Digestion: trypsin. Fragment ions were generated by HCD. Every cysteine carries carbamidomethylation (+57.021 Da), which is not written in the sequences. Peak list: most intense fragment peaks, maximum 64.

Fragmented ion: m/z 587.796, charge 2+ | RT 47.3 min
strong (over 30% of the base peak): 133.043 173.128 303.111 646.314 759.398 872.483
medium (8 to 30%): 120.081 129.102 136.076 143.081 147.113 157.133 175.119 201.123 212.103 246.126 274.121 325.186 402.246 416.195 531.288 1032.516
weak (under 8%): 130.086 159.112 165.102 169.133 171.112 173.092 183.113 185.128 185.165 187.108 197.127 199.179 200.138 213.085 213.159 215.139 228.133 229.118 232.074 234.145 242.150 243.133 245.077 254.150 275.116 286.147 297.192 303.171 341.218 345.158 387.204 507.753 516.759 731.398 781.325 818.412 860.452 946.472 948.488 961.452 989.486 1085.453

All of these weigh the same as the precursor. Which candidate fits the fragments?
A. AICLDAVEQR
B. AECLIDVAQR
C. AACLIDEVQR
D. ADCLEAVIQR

C, that is, AACLIDEVQR. Count of matched b and y ions: 4 for A, 1 for B, 11 for C and 1 for D.

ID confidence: very high, 99%
Interpreted peaks: 133.043 -> imm(C(cam)); 143.081 -> b2+; 175.119 -> y1+; 200.138 -> internal VQ-CO; 201.123 -> internal ID-CO; 228.133 -> internal VQ; 229.118 -> internal ID; 232.074 -> internal AC; 245.077 -> internal DE; 246.126 -> internal CL-CO; 274.121 -> internal CL; 275.116 -> a3+; 286.147 -> y2-NH3+; 303.111 -> b3+; 345.158 -> internal ACL; 387.204 -> internal CLI; 402.246 -> y3+; 416.195 -> b4+; 507.753 -> y8-H2O++; 516.759 -> y8++; 531.288 -> y4+; 646.314 -> y5+; 759.398 -> y6+; 872.483 -> y7+; 1032.516 -> y8+